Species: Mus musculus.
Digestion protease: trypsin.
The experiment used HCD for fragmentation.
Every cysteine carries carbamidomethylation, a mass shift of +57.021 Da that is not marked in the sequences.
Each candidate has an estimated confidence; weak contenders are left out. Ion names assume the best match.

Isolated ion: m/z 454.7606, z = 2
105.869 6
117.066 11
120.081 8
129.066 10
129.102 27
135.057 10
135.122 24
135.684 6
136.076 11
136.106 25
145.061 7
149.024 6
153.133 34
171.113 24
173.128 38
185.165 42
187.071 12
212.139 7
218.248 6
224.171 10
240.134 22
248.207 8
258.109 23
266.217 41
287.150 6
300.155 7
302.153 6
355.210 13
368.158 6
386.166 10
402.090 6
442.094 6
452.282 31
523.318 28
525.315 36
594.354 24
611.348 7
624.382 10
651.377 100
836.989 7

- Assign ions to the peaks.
  153.133 -> y1 +K[+6.0201]; 266.217 -> y2 +L; 452.282 -> y4 +GE; 523.318 -> y5 +A; 594.354 -> y6 +A; 651.377 -> y7 +G; 145.061 -> b2 +GS; 135.122 -> y1-H2O; 136.106 -> y1-NH3; 248.207 -> y2-H2O; 240.134 -> b3-H2O; 117.066 -> a2; 129.066 -> internal GA; 171.113 -> internal LG; 187.071 -> internal GE; 258.109 -> internal AGE; 300.155 -> internal GEL

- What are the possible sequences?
  GSLGAAGELK[+6.0201], secure, 99%

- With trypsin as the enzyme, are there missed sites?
  The peptide contains none.

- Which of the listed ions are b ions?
  b2.